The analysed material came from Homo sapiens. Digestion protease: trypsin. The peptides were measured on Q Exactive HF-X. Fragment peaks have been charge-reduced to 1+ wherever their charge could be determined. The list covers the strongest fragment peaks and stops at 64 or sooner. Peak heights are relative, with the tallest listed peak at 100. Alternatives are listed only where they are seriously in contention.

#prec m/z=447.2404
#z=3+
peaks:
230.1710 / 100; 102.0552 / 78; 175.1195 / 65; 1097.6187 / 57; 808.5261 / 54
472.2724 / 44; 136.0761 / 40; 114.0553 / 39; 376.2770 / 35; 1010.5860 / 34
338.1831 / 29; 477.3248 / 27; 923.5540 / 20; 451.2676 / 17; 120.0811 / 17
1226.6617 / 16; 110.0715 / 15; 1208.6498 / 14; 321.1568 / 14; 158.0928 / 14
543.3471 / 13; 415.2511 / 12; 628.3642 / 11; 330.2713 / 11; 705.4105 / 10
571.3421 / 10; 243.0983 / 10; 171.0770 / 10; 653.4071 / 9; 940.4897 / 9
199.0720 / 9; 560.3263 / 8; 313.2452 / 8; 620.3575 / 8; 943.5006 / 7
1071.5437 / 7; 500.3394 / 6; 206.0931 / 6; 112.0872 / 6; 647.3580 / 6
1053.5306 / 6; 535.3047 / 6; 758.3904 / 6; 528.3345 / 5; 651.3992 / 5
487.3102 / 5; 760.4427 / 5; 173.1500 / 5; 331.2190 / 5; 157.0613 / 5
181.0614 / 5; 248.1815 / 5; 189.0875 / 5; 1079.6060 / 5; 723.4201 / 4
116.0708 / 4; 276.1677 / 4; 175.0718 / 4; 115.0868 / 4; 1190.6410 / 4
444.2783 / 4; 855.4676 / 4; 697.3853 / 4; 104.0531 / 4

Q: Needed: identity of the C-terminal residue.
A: Arginine, symbol R.

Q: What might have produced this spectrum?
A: (+42.01)-AESSDK(+229.16)LYR
Conf.: secure

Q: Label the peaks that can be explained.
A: 230.1710 = intact tag | 102.0552 = Imm-E | 175.1195 = y1 | 1097.6187 = y7 | 808.5261 = y4 | 136.0761 = Imm-Y | 114.0553 = b1 | 1010.5860 = y6 | 338.1831 = y2 | 923.5540 = y5 | 451.2676 = y3 | 1226.6617 = y8 | 1208.6498 = y8-H2O | 321.1568 = y2-NH3 | 158.0928 = y1-NH3 | 243.0983 = b2 | 560.3263 = internal-SDK(+229.16) | 112.0872 = Imm-R-NH3 | 647.3580 = internal-SSDK(+229.16) | 157.0613 = internal-SS-H2O | 1079.6060 = y7-H2O | 175.0718 = internal-SS

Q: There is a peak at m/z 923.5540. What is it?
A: For m/z 923.5540, the assignment is y5: the last 5 residues (DKLYR), charge 1+.